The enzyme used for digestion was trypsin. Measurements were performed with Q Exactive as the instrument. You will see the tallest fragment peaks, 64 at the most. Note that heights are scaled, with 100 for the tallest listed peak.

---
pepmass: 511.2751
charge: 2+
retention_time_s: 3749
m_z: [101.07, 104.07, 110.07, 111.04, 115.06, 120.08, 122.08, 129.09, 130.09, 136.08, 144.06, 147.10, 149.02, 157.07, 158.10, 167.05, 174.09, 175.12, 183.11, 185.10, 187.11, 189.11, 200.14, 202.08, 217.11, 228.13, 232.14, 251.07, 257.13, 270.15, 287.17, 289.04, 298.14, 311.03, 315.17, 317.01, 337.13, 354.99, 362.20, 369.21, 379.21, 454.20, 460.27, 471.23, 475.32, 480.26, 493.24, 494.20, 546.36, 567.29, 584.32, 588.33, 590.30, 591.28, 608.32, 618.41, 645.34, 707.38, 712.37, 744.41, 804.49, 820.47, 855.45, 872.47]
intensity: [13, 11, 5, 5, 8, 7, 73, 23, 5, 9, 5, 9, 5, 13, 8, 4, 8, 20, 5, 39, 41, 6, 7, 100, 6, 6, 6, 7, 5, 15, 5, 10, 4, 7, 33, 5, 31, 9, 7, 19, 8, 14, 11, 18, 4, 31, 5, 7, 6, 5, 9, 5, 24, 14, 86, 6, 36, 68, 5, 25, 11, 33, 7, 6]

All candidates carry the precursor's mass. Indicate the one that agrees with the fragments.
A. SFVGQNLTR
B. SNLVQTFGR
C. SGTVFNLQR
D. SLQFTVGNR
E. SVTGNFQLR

B
How many b and y ions match? 1 for A, 9 for B, 1 for C, 1 for D and 2 for E.

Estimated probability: 0.99
What each peak is:
175.12: y1
232.14: y2
379.21: y3
480.26: y4
608.32: y5
707.38: y6
820.47: y7
202.08: b2
315.17: b3
590.30: y5-H2O
591.28: y5-NH3
298.14: b3-NH3
174.09: a2
287.17: a3
200.14: internal NL-CO
228.13: internal NL
101.07: imm(Q)
120.08: imm(F)